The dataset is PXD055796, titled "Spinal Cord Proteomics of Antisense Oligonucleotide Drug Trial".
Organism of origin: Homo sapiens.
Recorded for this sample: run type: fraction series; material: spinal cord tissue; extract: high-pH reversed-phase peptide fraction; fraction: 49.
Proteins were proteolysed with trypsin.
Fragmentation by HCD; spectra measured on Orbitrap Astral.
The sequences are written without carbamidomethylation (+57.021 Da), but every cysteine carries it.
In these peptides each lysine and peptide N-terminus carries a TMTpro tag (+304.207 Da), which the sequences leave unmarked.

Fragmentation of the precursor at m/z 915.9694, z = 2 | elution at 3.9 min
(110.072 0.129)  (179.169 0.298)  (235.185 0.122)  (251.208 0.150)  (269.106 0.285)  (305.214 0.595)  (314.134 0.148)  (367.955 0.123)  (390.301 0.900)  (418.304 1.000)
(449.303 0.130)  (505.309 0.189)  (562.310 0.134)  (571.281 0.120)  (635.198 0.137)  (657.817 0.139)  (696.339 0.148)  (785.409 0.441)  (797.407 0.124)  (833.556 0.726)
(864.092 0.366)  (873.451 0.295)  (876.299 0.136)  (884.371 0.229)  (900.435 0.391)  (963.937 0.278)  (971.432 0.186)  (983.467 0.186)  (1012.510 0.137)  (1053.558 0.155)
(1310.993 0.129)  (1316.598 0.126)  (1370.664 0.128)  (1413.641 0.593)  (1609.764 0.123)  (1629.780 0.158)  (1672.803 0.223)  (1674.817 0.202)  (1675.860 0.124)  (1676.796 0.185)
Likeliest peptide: IPGEETDTIQHMR (90%)
Modifications: only the fixed ones
Molecular formula: C71[13C]7H128N20[15N]2O26S
Calculated mass: 1829.9266 Da
Explained intensity: 43%
Backbone bonds with an ion: 5 of 12
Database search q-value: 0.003
Peaks accounted for: 571.281 y(4) | 785.409 y(6) | 900.435 y(7) | 1316.598 y(11) | 1413.641 y(12) | 418.304 b(1) | 983.467 y(8)-H2O | 390.301 a(1) | 110.072 H immonium | 305.214 intact tag